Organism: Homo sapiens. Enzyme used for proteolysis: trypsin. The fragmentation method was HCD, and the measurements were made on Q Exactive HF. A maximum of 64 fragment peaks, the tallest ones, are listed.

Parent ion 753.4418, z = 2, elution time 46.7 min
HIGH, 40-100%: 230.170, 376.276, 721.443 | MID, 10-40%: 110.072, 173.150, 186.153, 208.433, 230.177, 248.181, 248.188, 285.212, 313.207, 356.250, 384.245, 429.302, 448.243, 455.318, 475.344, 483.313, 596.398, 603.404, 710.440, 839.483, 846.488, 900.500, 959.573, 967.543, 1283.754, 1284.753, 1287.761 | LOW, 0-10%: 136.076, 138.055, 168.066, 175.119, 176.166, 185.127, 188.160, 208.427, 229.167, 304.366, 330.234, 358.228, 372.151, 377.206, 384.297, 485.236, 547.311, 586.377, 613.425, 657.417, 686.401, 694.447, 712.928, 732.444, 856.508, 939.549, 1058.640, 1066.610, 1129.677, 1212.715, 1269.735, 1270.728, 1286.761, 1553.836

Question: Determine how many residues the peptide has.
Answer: 9 residues long.

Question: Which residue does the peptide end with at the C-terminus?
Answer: Lysine, written K.

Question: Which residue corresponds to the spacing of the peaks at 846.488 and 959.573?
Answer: The difference is 113.085, which corresponds to leucine or isoleucine (L/I), residue mass 113.084.

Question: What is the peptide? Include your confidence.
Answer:
1) (tmt)-M(ox)AVLNEQVK(tmt) [0.99]

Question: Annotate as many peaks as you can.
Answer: 230.170 [intact tag], 721.443 [precursor-CH4SO 2+], 376.276 [y1], 483.313 [b3-CH4SO], 384.245 [b2-CH4SO], 839.483 [b6-CH4SO], 846.488 [y5], 596.398 [b4-CH4SO], 603.404 [y3], 959.573 [y6], 475.344 [y2], 710.440 [b5-CH4SO], 967.543 [b7-CH4SO], 448.243 [b2], 377.206 [b1], 732.444 [y4], 1066.610 [b8-CH4SO], 1129.677 [y8], 547.311 [b3], 1058.640 [y7], 586.377 [y3-NH3]

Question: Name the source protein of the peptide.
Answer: Nuclear autoantigenic sperm protein (NASP, P49321), residues 618 to 626.

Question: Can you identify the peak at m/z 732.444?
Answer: The peak at m/z 732.444 is assigned to y4, which represents the last 4 residues (EQVK), charge 1+.

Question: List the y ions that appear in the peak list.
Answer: y1, y2, y3, y4, y5, y6, y7 and y8.

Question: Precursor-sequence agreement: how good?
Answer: The calculated m/z comes out at 753.4417, for an error of +0.1 ppm.